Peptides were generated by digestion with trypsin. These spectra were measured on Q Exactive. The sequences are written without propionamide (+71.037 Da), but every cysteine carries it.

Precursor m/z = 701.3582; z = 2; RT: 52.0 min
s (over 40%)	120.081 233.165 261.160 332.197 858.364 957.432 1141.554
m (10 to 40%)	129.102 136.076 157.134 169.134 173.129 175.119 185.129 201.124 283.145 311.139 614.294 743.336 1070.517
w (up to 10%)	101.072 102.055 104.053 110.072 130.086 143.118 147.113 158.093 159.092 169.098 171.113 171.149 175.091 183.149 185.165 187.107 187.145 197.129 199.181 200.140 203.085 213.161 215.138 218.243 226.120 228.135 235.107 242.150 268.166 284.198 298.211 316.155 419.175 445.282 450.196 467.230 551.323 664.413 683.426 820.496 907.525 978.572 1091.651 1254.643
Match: FLALVDEFYER
Chance of being right: 0.99
Mods: none; Elemental formula: C67H96N14O19; Calculated mass: 1400.6976 Da
Fragment assignments: 120.081 imm(F) | 233.165 a2 | 261.160 b2 | 1141.554 y9 | 957.432 y7 | 332.197 b3 | 858.364 y6 | 136.076 imm(Y) | 283.145 internal-FY-CO | 743.336 y5 | 1070.517 y8 | 175.119 y1 | 311.139 internal-FY | 185.129 internal-LA | 157.134 internal-LA-CO | 614.294 y4 | 185.165 internal-LV-CO | 102.055 imm(E) | 450.196 y3-NH3 | 298.211 internal-LAL | 284.198 internal-ALV | 467.230 y3 | 1254.643 y10 | 213.161 internal-LV | 445.282 b4 | 158.093 y1-NH3